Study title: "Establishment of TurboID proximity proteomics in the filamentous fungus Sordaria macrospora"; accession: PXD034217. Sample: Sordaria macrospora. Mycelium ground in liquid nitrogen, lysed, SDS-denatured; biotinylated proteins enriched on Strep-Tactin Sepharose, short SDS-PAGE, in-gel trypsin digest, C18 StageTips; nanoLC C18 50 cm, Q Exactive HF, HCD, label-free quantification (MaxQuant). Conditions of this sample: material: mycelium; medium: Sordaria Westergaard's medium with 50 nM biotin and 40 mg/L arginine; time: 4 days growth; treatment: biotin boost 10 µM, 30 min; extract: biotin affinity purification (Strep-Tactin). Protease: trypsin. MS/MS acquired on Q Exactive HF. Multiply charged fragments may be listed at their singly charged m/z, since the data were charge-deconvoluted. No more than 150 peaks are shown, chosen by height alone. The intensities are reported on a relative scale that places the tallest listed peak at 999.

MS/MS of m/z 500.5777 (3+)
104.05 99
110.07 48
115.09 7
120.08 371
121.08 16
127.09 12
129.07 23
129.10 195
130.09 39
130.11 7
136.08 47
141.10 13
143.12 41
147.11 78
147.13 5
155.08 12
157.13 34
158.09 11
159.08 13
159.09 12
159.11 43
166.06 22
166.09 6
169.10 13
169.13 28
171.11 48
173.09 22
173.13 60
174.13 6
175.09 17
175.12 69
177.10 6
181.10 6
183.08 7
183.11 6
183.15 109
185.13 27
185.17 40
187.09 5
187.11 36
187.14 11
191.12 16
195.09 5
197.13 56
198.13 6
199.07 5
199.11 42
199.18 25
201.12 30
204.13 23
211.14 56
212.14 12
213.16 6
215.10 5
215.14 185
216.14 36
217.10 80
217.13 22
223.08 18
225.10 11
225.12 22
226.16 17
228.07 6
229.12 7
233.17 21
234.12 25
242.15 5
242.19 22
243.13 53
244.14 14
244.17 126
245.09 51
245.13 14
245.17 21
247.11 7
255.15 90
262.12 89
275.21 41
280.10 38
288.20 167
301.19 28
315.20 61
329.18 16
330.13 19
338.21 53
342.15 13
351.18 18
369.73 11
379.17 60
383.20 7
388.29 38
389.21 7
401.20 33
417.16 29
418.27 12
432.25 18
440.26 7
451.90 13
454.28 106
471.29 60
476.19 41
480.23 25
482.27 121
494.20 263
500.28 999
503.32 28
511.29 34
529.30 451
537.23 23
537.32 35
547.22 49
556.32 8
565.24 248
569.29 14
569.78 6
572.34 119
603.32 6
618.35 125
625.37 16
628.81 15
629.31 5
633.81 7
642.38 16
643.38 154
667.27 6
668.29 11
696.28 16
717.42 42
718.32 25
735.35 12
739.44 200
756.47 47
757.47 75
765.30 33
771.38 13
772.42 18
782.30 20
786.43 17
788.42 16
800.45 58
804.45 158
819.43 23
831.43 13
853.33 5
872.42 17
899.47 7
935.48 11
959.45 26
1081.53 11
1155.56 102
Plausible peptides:
1. [+27.9949]-HGGVDAMSVDDLKK, fairly confident
Modified residues: formylation on the N-terminus
Precursor mass error: +1.8 ppm
Share of listed intensity explained: 24%
Neutral mass: 1498.711 Da
Residues whose order the peaks leave open: none
Peak annotations: b5 = 494.20 | b6 = 565.24 | y1-H2O = 129.10 | y7 = 804.45 | y5 = 618.35 | M immonium = 104.05 | y1 = 147.11 | b4 = 379.17 | b6-H2O = 547.22 | H immonium = 110.07 | y6 = 717.42 | b5-H2O = 476.19 | y2 = 275.21 | y1-NH3 = 130.09 | y3 = 388.29 | b3 = 280.10 | b8-H2O = 765.30 | SVDD internal = 417.16 | y4 = 503.32 | b1 = 166.06 | VDD internal = 330.13 | a4 = 351.18 | b2 = 223.08 | y7-H2O = 786.43 | b7 = 696.28 | a7 = 668.29 | y8 = 935.48 | y1-H2O isotope = 130.11 | a2 = 195.09